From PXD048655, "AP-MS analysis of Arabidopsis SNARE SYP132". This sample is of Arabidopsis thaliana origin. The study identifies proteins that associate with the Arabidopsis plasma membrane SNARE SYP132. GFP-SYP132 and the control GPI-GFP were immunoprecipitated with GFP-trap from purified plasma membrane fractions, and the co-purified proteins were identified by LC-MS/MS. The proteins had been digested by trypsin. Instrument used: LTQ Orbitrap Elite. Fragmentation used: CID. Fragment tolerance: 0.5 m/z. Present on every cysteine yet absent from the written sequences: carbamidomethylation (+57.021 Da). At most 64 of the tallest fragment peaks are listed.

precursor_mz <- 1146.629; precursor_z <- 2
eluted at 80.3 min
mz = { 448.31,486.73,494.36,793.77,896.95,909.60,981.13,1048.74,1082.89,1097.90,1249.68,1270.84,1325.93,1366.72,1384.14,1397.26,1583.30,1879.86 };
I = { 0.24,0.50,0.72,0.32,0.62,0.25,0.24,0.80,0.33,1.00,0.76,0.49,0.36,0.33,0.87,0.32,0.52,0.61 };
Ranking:
1) GIIEPISSVFINLVNSDYIAK | 90%
PTMs: none
Elemental formula: C106H170N24O32
Calculated mass: 2291.2413 Da
Observed mass: 2291.243 Da
Explained peaks:
| m/z | ion |
|---|---|
| 494.36 | y4 |
| 909.60 | y8 |
| 1249.68 | y11 |
| 1270.84 | b12 |
| 1384.14 | b13 |
| 1583.30 | y14 |
| 1879.86 | y17 |